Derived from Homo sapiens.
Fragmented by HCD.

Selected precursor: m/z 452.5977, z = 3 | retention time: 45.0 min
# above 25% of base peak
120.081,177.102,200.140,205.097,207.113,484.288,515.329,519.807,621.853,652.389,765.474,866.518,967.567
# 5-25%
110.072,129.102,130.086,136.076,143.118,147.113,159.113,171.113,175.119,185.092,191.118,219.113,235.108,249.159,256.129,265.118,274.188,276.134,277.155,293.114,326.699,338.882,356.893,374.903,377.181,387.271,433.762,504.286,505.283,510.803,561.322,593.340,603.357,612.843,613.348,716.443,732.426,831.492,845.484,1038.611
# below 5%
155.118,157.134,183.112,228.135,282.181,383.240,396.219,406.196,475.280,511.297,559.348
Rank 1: IGFATTIHQIVR (0.99)
PTMs: none | Molecular formula: C62H102N18O16 | Error: -0.6 ppm | Explained intensity: 65% | Cleavages seen: 11 of 11 | Protein: Multifunctional procollagen lysine hydroxylase and glycosyltransferase LH3 (PLOD3, O60568) | Precursor neutral mass: 1354.771 Da | Residues whose order the peaks leave open: none
Assignments: 110.07 = Imm-H; 120.08 = Imm-F; 143.12 = a2; 171.11 = b2; 175.12 = y1; 177.10 = int(GF-CO); 191.12 = int(FA-CO); 205.10 = int(GF); 219.11 = int(FA); 274.19 = y2; 276.13 = int(GFA); 326.70 = y5++; 377.18 = int(GFAT); 383.24 = y6++; 387.27 = y3; 433.76 = y7++; 475.28 = y8-H2O++; 484.29 = y8++; 510.80 = y9-H2O++; 511.30 = y9-NH3++; 515.33 = y4; 519.81 = y9++; 593.34 = y10++; 612.84 = y11-H2O++; 613.35 = y11-H2O++ iso1; 621.85 = y11++; 652.39 = y5; 765.47 = y6; 866.52 = y7; 967.57 = y8; 1038.61 = y9